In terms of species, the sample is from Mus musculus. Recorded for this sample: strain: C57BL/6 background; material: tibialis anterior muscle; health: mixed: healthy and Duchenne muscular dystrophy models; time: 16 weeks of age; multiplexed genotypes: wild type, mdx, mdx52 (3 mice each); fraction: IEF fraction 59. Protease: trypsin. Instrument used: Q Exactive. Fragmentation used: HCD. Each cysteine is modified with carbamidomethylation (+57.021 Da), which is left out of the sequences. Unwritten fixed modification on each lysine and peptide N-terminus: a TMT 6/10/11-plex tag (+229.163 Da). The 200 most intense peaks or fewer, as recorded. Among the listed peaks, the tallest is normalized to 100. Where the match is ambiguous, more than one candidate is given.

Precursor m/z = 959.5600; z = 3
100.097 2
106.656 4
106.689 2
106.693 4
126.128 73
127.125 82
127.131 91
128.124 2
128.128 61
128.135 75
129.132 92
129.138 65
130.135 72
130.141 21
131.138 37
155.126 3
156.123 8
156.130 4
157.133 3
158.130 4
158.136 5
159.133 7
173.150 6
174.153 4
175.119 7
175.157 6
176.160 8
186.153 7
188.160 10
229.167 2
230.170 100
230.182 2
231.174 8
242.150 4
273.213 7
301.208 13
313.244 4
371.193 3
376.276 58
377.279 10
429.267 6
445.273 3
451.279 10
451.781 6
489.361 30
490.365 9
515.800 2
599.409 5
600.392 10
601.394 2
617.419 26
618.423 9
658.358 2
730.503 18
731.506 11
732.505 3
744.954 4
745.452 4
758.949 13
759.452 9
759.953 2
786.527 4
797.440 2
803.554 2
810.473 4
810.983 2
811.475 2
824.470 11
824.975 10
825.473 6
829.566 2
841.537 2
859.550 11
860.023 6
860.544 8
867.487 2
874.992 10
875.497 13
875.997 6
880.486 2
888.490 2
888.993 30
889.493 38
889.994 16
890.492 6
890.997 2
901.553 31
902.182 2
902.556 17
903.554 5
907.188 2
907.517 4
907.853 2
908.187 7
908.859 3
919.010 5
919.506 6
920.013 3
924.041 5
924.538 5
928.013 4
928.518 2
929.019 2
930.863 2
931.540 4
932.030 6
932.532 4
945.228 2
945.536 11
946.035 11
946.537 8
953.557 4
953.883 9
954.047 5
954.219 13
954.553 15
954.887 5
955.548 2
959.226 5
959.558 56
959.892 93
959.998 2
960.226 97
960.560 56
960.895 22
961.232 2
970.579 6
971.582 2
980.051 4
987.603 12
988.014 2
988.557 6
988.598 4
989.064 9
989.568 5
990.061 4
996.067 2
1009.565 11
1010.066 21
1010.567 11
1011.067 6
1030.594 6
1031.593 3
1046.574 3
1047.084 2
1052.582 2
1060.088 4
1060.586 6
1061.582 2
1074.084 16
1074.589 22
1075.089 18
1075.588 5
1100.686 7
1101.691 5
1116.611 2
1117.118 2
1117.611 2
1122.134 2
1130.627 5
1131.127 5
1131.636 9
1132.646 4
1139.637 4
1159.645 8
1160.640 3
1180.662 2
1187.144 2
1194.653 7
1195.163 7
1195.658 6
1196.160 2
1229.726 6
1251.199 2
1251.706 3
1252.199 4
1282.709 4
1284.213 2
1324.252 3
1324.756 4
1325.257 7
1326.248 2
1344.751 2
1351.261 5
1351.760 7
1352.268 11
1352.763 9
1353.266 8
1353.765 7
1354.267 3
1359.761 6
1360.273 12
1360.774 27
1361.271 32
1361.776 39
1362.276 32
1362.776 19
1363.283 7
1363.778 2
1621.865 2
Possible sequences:
  AQKDEEKMEIQEIQLK	0.99
Formula: C115[13C]16H222N26[15N]4O38S; Monoisotopic mass: 2875.6500 Da; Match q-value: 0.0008; From protein: Tropomyosin alpha-1 chain (Tpm1, P58771); Location: 134-149; Taxon: Mus musculus; Neutral mass: 2875.658 Da; Order not fixed by the main ion series: none
Fragment matches: whole tag 230.170 | parent+++ M+2 960.226 | parent+++ M+1 959.892 | reporter 129.132 | reporter 127.131 | reporter 127.125 | reporter 128.135 | reporter 126.128 | reporter 130.135 | reporter 129.138 | reporter 128.128 | y1 376.276 | parent+++ M+3 960.560 | parent+++ 959.558 | y9 M+1 1361.776 | b9++ M+1 889.493 | reporter 131.138 | b4 901.553 | b9++ 888.993 | y2 489.361 | y9 1360.774 | y3 617.419 | b12++ M+1 1074.589 | b11++ M+1 1010.066 | reporter 130.141 | y9 M+2 1362.776 | y4 730.503 | b12++ M+2 1075.089 | b4 M+1 902.556 | b12++ 1074.084 | b9++ M+2 889.994 | parent-NH3+++ M+2 954.553 | b7++ 758.949 | b1 301.208 | parent-NH3+++ M+1 954.219 | y6 987.603 | b11++ 1009.565 | b10++ 945.536 | y5 859.550 | b11++ M+2 1010.567 | b10++ M+1 946.035 | b8++ 824.470 | y4 M+1 731.506 | y3-NH3 600.392 | b4++ 451.279 | b8++ M+1 824.975 | y1 M+1 377.279 | parent-NH3+++ 953.883 | y3 M+1 618.423 | y2 M+1 490.365 | a6 1131.636 | b7++ M+1 759.452 | y12++ M+1 989.064 | whole tag M+1 231.174 | b10++ M+2 946.537 | b6 1159.645 | y7 1100.686 | b14++ 1194.653 | b14++ M+1 1195.163 | a1 273.213 | b4++ M+1 451.781 | b14++ M+2 1195.658 | b8++ M+2 825.473 | y6-NH3 970.579 | y8 1229.726 | b11++ M+3 1011.067 | b2 429.267 | b9++ M+3 890.492 | y12++ 988.557 | b5 1030.594 | y11++ M+1 924.538 | y3-H2O 599.409 | y12++ M+2 989.568 | b4 M+2 903.554 | y11++ 924.041 | b12++ M+3 1075.588 | b13++ 1130.627 | y7 M+1 1101.691 | b13++ M+1 1131.127 | parent-NH3+++ M+3 954.887 | y12-NH3++ 980.051 | b3 786.527 | b15++ M+2 1252.199 | parent-H2O+++ 953.557 | y12++ M+3 990.061 | internal IQ 242.150 | a6 M+1 1132.646 | b15++ M+1 1251.706 | b5 M+1 1031.593 | b6 M+1 1160.640 | internal EIQ 371.193 | y4 M+2 732.505 | b9-NH3++ 880.486 | y5-H2O 841.537 | b14++ M+3 1196.160 | b7++ M+2 759.953 | y3-NH3 M+1 601.394 | reporter 128.124 | b15++ 1251.199 | y6-NH3 M+1 971.582 | y9 M+3 1363.778 | b5++ 515.800